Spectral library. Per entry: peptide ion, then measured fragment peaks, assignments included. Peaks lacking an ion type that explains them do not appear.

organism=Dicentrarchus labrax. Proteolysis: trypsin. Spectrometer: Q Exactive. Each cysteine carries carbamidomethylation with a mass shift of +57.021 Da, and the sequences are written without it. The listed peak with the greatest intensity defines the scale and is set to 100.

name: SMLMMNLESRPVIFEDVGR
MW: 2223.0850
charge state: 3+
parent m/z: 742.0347
m/z,RelativeIntensity (%),annotation
158.093,10,y1-NH3
169.134,27,internal PV-CO
175.119,31,y1
185.165,13,internal VI-CO
191.085,92,a2
197.129,15,internal PV
213.160,14,internal VI
217.137,30,internal ML-CO
219.080,100,b2
232.140,9,y2
243.134,7,internal LE
245.131,22,internal ML
246.091,7,internal MN
314.153,6,b3-H2O
331.210,78,y3
332.164,58,b3
446.237,13,y4
637.847,20,y11(2+)
702.369,21,y12(2+)
722.346,12,y6
758.911,13,y13(2+)
815.930,41,y14(2+)
835.433,9,y7
881.452,97,y15(2+)
946.971,63,y16(2+)
947.471,81,y16(2+) isotope
1003.513,67,y17(2+)
1031.553,38,y9
1257.661,7,y11-NH3
Estimated probability: 99%

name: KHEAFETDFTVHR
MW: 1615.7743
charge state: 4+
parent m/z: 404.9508
m/z,RelativeIntensity (%),annotation
120.081,100,imm(F)
156.593,3,y2(2+)
173.129,2,internal TV-CO
175.119,21,y1
189.087,3,internal TD-CO
201.124,2,internal TV
217.082,6,internal TD
221.129,2,internal FT-CO
231.113,25,internal FT-H2O
237.135,2,internal VH
249.122,6,internal FT
249.135,7,b2-NH3
259.108,5,internal FE-H2O
266.161,3,b2
267.109,3,internal HE
277.119,2,internal FE
295.152,3,y2-NH3
312.178,22,y2
320.136,4,internal HEA-H2O
330.184,4,y5(2+)
338.145,4,internal HEA
346.141,2,internal TDF-H2O
364.150,2,internal TDF
377.194,3,b3-H2O
378.178,3,b3-NH3
395.204,2,b3
411.246,20,y3
449.214,4,b4-NH3
466.243,3,b4
493.738,3,y8-H2O(2+)
494.285,2,y4-H2O
512.294,24,y4
613.311,3,b5
659.362,11,y5
774.389,7,y6
875.440,2,y7
Estimated probability: 99%